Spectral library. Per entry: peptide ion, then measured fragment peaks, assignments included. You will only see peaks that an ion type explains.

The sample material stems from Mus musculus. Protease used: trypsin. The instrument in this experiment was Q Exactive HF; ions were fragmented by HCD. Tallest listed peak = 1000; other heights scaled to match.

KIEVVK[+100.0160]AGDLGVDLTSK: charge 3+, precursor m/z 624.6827
* 719.394 1000 = y(7)
* 129.102 686 = y(1)-H2O
* 569.367 446 = b(5)
* 563.303 386 = y(5)
* 335.192 378 = y(3)
* 234.145 323 = y(2)
* 448.277 283 = y(4)
* 1040.559 267 = b(9)
* 470.299 247 = b(4)
* 244.093 237 = internal AGD
* 832.479 224 = y(8)
* 328.187 223 = internal EVV
* 662.375 192 = y(6)
* 797.484 191 = b(6)
* 1004.524 184 = y(10)
* 472.204 182 = internal K[+100.0160]AGD
* 541.373 173 = a(5)
* 147.113 170 = y(1)
* 399.238 138 = b(6)++
* 272.124 131 = internal GVD
* 1075.562 124 = y(11)
* 442.302 112 = a(4)
* 371.229 111 = b(3)
* 130.087 108 = y(1)-NH3
* 385.205 93 = internal DLGV
* 947.511 88 = y(9)
* 868.522 77 = b(7)
Estimated confidence: near certain